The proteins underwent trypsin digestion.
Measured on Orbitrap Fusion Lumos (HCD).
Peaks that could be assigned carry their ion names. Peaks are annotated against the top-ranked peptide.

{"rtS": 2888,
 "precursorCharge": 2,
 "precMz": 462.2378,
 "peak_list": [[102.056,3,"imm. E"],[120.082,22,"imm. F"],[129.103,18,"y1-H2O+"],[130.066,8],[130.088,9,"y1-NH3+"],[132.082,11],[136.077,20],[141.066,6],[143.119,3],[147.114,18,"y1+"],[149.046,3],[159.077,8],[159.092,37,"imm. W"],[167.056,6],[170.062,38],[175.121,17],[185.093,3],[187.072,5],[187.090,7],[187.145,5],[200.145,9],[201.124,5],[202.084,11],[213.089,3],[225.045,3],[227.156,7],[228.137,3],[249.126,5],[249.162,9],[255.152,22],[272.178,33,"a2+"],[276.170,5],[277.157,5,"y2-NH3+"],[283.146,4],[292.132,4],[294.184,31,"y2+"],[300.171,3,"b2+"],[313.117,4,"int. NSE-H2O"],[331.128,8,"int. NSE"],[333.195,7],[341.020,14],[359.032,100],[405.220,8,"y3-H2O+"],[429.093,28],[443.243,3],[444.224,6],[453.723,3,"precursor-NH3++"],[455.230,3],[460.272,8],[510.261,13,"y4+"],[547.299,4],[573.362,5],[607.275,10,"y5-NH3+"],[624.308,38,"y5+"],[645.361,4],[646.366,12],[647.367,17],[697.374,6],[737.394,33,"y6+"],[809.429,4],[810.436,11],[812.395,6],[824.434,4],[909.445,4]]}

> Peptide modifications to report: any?
None.

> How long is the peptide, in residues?
7 residues long.

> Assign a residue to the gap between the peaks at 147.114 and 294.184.
The spacing of 147.070 matches phenylalanine (F), whose residue mass is 147.068.

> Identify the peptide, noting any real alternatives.
WINSEFK (confidence 99%)